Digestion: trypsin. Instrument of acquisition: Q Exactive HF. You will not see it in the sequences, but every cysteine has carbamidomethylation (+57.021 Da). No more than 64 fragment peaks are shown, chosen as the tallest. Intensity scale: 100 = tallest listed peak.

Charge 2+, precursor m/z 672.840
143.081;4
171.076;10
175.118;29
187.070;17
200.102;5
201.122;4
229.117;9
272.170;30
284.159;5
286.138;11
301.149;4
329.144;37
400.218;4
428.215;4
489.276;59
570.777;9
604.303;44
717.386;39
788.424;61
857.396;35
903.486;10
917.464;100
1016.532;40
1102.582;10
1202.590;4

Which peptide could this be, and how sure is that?
AAGEVEAIDGVTGR
Estimated confidence: almost certain, 99%

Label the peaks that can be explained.
917.464	y9
788.424	y8
489.276	y5
604.303	y6
1016.532	y10
717.386	y7
329.144	b4
175.118	y1
187.070	int GE
286.138	int GEV
229.117	int EV
200.102	b3
201.122	int VT
400.218	a5
143.081	b2
1202.590	y12
428.215	b5
301.149	a4

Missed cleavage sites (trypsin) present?
No, none.

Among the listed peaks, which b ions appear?
b2, b3, b4 and b5.

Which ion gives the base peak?
You are looking at y9 at m/z 917.464, which corresponds to the last 9 residues (EAIDGVTGR), charge 1+.